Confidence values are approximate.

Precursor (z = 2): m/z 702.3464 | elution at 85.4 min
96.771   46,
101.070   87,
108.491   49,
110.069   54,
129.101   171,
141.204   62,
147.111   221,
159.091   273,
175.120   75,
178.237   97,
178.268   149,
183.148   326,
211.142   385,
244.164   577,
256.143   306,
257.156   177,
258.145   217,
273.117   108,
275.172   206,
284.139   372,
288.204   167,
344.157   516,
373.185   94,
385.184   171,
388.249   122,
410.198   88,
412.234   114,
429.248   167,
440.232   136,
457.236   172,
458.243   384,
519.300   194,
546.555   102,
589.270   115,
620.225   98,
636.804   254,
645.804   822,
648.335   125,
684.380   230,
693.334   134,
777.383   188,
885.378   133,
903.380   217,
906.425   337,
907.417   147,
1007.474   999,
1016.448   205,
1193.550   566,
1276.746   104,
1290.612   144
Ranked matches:
  LPWTEEEMIQK, 0.99
Modifications: none
Precursor error: -1.4 ppm
Share of listed intensity explained: 59%
Precursor neutral mass: 1402.678 Da
Identified fragments: 101.070 -> Imm-Q, 129.101 -> y1-H2O, 147.111 -> y1, 159.091 -> Imm-W, 183.148 -> a2, 211.142 -> b2, 256.143 -> int PW-CO, 258.145 -> y2-NH3, 275.172 -> y2, 284.139 -> int PW, 388.249 -> y3, 519.300 -> y4, 636.804 -> y10-H2O^2, 645.804 -> y10^2, 648.335 -> y5, 693.334 -> p-H2O^2, 777.383 -> y6, 906.425 -> y7, 1007.474 -> y8, 1016.448 -> b8, 1193.550 -> y9, 1290.612 -> y10

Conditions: Sample details: organism: Saccharomyces cerevisiae. Proteolytic enzyme: trypsin. The spectra were recorded with HCD fragmentation.